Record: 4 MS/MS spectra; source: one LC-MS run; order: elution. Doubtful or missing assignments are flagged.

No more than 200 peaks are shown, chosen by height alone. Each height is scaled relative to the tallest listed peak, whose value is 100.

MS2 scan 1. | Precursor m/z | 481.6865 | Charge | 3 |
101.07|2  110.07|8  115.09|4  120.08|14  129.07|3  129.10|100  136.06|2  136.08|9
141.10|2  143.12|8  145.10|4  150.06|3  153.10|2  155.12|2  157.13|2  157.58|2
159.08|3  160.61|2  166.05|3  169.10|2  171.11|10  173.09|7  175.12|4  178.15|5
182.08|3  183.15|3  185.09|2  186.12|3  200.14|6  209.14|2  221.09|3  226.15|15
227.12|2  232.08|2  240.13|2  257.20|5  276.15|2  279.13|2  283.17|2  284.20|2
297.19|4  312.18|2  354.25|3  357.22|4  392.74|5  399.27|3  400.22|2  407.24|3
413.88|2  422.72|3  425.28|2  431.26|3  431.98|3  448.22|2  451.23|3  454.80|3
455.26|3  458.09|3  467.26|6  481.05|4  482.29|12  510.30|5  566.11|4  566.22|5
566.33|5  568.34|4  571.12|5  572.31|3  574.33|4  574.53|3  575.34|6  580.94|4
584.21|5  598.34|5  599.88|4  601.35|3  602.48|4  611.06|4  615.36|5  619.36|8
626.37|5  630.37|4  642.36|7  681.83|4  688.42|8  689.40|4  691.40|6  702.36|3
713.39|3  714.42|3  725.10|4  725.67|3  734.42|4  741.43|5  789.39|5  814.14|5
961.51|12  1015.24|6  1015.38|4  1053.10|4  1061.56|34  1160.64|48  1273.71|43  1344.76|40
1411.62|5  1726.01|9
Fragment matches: no assignments
Possible identities: no peptide assigned
Measured neutral mass: 1442.038 Da

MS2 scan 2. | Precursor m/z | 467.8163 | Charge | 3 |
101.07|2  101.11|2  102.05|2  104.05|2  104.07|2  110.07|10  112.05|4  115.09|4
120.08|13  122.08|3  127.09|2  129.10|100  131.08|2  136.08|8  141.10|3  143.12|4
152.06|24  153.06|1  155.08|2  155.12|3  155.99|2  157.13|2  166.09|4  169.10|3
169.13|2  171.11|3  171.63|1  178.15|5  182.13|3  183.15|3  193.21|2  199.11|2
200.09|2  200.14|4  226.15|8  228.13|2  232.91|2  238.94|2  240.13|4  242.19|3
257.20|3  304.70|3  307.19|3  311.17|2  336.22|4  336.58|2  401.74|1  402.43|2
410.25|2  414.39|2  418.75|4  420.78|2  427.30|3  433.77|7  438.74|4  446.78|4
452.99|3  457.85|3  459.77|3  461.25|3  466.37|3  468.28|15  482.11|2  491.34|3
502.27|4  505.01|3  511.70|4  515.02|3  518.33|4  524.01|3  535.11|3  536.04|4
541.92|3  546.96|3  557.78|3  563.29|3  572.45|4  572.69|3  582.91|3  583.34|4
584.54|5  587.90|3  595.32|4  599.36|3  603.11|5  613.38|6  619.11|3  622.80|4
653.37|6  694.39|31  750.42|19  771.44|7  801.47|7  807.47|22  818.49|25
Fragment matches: no assignments
Possible identities: no reliable match
Measured neutral mass: 1400.427 Da

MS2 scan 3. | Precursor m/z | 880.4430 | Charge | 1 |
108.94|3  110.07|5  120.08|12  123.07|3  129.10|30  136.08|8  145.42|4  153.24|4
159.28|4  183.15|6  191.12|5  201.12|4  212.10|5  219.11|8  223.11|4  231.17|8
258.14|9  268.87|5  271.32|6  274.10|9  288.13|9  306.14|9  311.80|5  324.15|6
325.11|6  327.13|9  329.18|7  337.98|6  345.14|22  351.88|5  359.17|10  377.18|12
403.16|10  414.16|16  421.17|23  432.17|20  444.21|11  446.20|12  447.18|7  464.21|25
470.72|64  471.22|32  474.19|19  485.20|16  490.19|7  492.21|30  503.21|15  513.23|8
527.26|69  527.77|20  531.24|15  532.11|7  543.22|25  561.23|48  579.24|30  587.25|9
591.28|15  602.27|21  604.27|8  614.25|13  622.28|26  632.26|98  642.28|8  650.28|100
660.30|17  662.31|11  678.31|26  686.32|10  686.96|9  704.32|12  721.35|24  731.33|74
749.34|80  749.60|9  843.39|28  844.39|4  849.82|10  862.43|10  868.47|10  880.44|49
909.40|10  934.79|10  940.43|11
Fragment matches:
immonium F 120.08
a2 191.12
b2 219.11
y2 231.17
int(SAV) 258.14
int(ASD) 274.10
b3 306.14
int(ASAV) 329.18
int(ASDA) 345.14
b4-H2O 403.16
b4 421.17
a5 464.21
b5-H2O 474.19
b5 492.21
b6-H2O 561.23
b6 579.24
a7 622.28
b7-H2O 632.26
b7 650.28
a8 721.35
b8-H2O 731.33
b8 749.34
prec-H2O 862.43
prec 880.44
Possible identities:
1. FASDASAVI | probable
Backbone bonds with an ion: 7 of 8
Protein: Glutamine--fructose-6-phosphate aminotransferase [isomerizing] 1 (GFPT1, Q06210)
Location: 277-285
Measured neutral mass: 879.436 Da

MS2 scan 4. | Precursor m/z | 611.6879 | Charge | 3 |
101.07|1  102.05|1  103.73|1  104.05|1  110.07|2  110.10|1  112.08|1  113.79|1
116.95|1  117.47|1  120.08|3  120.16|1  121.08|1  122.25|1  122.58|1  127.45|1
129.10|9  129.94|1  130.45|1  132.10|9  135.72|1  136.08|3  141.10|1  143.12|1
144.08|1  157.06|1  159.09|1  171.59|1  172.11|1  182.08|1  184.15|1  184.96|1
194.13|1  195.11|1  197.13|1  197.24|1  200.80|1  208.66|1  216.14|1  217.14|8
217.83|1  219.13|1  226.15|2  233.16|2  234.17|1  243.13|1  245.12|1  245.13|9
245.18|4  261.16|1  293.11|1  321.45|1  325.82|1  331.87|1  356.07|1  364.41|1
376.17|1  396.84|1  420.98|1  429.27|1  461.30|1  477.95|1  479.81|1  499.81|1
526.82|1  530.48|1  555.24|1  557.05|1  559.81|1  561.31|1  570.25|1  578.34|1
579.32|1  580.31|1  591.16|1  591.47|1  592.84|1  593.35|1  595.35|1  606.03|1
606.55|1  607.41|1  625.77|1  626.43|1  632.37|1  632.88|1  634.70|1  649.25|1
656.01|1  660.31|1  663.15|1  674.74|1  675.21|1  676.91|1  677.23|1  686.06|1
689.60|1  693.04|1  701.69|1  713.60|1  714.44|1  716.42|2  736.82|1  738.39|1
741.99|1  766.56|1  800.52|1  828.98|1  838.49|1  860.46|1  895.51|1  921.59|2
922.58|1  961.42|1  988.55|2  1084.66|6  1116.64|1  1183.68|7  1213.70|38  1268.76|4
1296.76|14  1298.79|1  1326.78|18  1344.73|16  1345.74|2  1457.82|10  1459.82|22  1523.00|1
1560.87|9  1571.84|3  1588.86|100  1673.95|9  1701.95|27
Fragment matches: no assignments
Possible identities: no confident match
Measured neutral mass: 1832.042 Da

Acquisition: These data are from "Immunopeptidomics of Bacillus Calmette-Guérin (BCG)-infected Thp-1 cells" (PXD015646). These peptides were analyzed without prior protease digestion. The experiment used Orbitrap Fusion Lumos as its mass spectrometer.